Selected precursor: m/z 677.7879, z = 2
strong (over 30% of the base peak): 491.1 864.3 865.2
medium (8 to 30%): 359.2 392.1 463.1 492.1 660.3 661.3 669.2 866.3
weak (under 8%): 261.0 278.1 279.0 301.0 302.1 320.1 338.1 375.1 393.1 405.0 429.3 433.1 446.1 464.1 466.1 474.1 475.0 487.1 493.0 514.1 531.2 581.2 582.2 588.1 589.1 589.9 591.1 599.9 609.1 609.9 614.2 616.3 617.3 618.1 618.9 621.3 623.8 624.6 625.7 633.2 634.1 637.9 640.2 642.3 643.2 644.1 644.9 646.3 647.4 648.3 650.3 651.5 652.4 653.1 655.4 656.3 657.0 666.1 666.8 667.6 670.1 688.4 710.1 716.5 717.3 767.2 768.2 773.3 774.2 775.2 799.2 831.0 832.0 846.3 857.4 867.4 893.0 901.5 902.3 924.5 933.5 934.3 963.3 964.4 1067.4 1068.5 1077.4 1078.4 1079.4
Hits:
  NM[Dioxidation]NVPGEDQYR (prob. 90%)
Modifications: dioxidation on M2
Chemical formula: C54H83N17O22S
Monoisotopic mass: 1353.5619 Da
Intensity explained: 40%
Stretches of unproven order: N1-M2, P5-E7, D8-R11
Fragment annotation:
864.3 → y7
491.1 → b4
492.1 → b4 13C
463.1 → a4
392.1 → b3
278.1 → b2
1077.4 → y9
774.2 → b7
474.1 → b4-NH3
581.2 → y4
963.3 → y8
393.1 → b3 13C
775.2 → b7 13C

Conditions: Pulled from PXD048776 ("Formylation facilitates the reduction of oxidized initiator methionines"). The sample analysed here came from Escherichia coli. Sample conditions: method: C18 nanoLC, Orbitrap Fusion Lumos, positive mode, DDA CID. Digestion protease: trypsin. Fragmentation was done with CID. Expect fragment mass errors of up to 0.5 m/z.